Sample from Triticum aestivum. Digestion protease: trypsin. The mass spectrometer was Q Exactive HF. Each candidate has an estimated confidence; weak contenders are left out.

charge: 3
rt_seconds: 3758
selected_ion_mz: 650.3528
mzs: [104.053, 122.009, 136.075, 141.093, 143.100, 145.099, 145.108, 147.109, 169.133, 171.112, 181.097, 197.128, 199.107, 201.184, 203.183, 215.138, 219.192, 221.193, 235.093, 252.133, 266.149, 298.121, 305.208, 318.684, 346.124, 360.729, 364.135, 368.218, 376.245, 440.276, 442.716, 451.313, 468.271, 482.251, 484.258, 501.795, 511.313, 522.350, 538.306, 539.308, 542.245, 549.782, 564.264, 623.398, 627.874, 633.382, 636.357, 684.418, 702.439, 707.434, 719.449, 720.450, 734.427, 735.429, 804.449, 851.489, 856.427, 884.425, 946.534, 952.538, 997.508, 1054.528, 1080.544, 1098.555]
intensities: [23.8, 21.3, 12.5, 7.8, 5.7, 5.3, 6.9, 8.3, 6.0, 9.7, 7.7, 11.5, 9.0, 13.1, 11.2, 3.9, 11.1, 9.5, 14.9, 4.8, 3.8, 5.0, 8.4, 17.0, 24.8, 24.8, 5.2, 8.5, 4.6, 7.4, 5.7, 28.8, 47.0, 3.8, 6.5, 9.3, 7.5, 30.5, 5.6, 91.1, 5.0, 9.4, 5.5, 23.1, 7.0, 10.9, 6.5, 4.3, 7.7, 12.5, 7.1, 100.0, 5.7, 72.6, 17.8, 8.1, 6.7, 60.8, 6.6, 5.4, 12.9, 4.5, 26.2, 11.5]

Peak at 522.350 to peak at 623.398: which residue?
The step is 101.048; threonine (T) has residue mass 101.048 and matches it.

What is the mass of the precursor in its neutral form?
It comes to 1948.037 Da, via (m/z − 1.00728) × 3.

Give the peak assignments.
ion	m/z
M immonium	104.053
Y immonium	136.075
internal PV-CO	169.133
internal PT-CO	171.112
internal PT-H2O	181.097
internal PV	197.128
internal PT	199.107
internal IT	215.138
cleaved tag	305.208
internal PVC[Methylthio]	346.124
y4++	360.729
internal C[Methylthio]IT	364.135
a1	440.276
y1	451.313
b1	468.271
a2	511.313
y2	522.350
b2	539.308
y3	623.398
b3	636.357
y4-H2O	702.439
a4	707.434
y4	720.450
b4	735.429
y5	851.489
a5	856.427
b5	884.425
y6	952.538
b6	997.508
b7-H2O	1080.544
b7	1098.555

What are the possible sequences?
[iTRAQ8plex]-YAPVC[Methylthio]ITMPTAK[iTRAQ8plex] [99%]

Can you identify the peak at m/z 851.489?
The ion at m/z 851.489 is y5, corresponding to the last 5 residues (MPTAK), charge 1+.

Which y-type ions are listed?
y1, y2, y3, y4, y5 and y6.

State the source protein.
Photosystem II 5 kDa protein, chloroplastic (CFC21_031040, A0A9R1JHT0), residues 91 to 102 (other genes whose proteins hold it: 1).